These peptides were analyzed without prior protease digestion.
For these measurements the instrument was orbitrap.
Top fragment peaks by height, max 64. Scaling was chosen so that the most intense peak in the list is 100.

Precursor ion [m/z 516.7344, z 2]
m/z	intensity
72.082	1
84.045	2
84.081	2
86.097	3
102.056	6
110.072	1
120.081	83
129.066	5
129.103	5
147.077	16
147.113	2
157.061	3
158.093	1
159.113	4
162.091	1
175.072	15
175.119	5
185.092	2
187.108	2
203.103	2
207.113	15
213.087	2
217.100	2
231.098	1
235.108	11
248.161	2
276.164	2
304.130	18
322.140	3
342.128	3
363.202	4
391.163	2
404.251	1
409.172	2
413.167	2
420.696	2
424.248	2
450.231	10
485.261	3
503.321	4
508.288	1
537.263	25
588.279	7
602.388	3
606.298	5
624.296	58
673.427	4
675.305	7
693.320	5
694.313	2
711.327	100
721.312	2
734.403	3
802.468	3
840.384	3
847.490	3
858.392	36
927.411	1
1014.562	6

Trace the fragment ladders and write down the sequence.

The precursor's neutral mass is 1031.454 Da, given m/z 516.7344 and charge 2+.

The y ions, taken from the C-terminus, build up from water plus a proton (19.018):
y1 175.119: +156.101 = R
y2 276.164: +101.045 = T
y3 363.202: +87.038 = S
y4 450.231: +87.029 = S
y5 537.263: +87.032 = S
y6 624.296: +87.033 = S
y7 711.327: +87.031 = S
y8 858.392: +147.065 = F
How far from the last y ion to MH+? 174.07 = possibly S + S

The b ions, taken from the N-terminus, build up from a proton (1.007):
b2 175.072: +174.065 = a gap that fits A + C, or S + S (order open)
b3 322.140: +147.068 = F
b4 409.172: +87.032 = S

These steps get as far as [174.065]FSSSSSTR, leaving the gaps open.

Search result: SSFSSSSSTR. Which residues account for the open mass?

Gap 174.065 -> SS (174.064)
Its calculated mass is 1031.452 Da, and the precursor gives 1031.454.

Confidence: 99%
Ion assignments: 120.081 (immonium F) | 147.077 (a2) | 157.061 (b2-H2O) | 158.093 (y1-NH3) | 175.072 (b2) | 175.119 (y1) | 207.113 (internal SF-CO) | 235.108 (internal SF) | 276.164 (y2) | 304.130 (b3-H2O) | 322.140 (b3) | 363.202 (y3) | 391.163 (b4-H2O) | 409.172 (b4) | 420.696 (y8-H2O++) | 450.231 (y4) | 537.263 (y5) | 624.296 (y6) | 693.320 (y7-H2O) | 711.327 (y7) | 840.384 (y8-H2O) | 858.392 (y8) | 927.411 (y9-H2O)